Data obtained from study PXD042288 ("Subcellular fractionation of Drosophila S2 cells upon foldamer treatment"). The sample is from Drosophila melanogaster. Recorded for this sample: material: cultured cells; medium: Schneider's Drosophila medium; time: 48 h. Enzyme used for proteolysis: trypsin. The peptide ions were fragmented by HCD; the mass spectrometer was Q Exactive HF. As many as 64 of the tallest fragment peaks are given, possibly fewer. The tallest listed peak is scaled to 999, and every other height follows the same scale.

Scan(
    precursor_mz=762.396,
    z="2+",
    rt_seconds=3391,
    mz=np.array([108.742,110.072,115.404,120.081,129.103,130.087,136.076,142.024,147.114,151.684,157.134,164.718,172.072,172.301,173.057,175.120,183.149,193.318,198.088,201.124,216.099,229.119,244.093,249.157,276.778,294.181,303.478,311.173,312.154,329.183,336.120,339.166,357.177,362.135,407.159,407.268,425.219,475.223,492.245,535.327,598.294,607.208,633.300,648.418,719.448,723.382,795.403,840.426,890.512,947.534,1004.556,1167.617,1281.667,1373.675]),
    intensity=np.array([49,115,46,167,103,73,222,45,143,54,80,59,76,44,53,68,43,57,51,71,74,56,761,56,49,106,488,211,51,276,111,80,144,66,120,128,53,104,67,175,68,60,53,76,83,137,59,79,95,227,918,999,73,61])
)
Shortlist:
1. GDAIYGGGNALQLFK	99%
Theoretical neutral mass: 1522.7780 Da; Intensity explained: 64%; Protein: Proteasome assembly chaperone 2 (Dmel\CG12321, Q9VEC2); Residues: 162-176; Taxon: Drosophila melanogaster; Neutral mass: 1522.777 Da; Order not shown by the fragments: G1-D2, G8-N9
Ions assigned: {"F immonium": 120.081, "y1-H2O": 129.103, "y1-NH3": 130.087, "Y immonium": 136.076, "y1": 147.114, "int GN": 172.072, "b2": 173.057, "a3": 216.099, "b3": 244.093, "y2": 294.181, "a4": 329.183, "b4-H2O": 339.166, "b4": 357.177, "y3": 407.268, "y4": 535.327, "y5": 648.418, "y6": 719.448, "y8": 890.512, "y9": 947.534, "y10": 1004.556, "y11": 1167.617}